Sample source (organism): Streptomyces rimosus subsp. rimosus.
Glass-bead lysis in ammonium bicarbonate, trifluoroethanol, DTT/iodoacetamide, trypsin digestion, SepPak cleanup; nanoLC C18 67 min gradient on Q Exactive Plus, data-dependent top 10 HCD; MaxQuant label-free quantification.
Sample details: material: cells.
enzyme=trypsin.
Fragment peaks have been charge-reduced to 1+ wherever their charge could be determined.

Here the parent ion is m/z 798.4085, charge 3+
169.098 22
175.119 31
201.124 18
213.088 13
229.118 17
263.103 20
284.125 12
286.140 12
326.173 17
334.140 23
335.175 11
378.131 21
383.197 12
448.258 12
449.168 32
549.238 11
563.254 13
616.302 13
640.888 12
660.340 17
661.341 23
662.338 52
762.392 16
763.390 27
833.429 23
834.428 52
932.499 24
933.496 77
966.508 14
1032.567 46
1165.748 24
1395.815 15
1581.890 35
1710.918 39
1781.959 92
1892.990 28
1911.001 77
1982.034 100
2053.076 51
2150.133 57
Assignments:
y1 175.12
y10 1165.75
y11²⁺ 640.89
y12 1395.82
y13 1581.89
y14 1710.92
y15 1781.96
y16 1911.00
y17 1982.03
y18 2053.08
y19 2150.13
y16-H2O 1892.99
internal PA 169.10
internal DL-CO 201.12
internal DP 213.09
internal DL 229.12
internal ADP 284.13
Putative peptide: GADPAAEAEWDDLVVRPVLVDR (99%)
Molecular formula: C105H165N29O35
Theoretical neutral mass: 2392.2023 Da
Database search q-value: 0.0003
Protein: HTH-type transcriptional regulator GltC (gltC4, A0ABY3Z3R3)
Measured neutral mass: 2392.204 Da